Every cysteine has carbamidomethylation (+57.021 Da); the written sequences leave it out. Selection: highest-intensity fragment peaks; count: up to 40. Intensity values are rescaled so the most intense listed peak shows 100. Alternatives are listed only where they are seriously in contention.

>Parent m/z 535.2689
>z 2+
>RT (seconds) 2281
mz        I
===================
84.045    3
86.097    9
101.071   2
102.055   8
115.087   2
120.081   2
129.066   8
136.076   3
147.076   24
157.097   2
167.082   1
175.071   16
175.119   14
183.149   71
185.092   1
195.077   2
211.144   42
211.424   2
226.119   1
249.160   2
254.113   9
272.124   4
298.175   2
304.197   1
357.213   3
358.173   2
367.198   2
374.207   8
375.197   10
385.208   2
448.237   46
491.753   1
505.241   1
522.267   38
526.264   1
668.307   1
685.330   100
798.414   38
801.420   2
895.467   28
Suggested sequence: SSPLYFAER (99%)
Molecular formula: C49H72N12O15; Monoisotopic mass: 1068.5240 Da; Backbone bonds with an ion: 7 of 8; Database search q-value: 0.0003; From protein: Tryptophan synthase beta chain (trpB, Q59992); Location: 68-76; Species: Synechocystis sp.; Order not shown by the fragments: A7-E8
Assignments: 84.05 -> imm E-H2O | 86.10 -> imm L/I | 102.06 -> imm E | 120.08 -> imm F | 136.08 -> imm Y | 147.08 -> a2 | 157.10 -> internal SP-CO | 167.08 -> internal SP-H2O | 175.07 -> b2 | 175.12 -> y1 | 183.15 -> internal PL-CO | 185.09 -> internal SP | 211.14 -> internal PL | 254.11 -> b3-H2O | 272.12 -> b3 | 298.18 -> internal SPL | 357.21 -> a4 | 358.17 -> y3-NH3 | 367.20 -> b4-H2O | 374.21 -> internal PLY | 375.20 -> y3 | 385.21 -> b4 | 448.24 -> y7++ | 491.75 -> y8++ | 505.24 -> y4-NH3 | 522.27 -> y4 | 526.26 -> precursor-H2O++ | 668.31 -> y5-NH3 | 685.33 -> y5 | 798.41 -> y6 | 895.47 -> y7

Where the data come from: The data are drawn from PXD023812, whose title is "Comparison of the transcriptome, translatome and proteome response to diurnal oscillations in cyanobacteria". organism=Synechocystis sp. PCC 6803 substr. GT-I. The sample: strain: PCC 6803 substrain GT-I; material: cells; medium: BG-11; setting: turbidostat photobioreactor, artificial day-night light regime, 7% CO2. The protein sample was treated with trypsin for digestion. Which instrument and fragmentation? Q Exactive HF and HCD.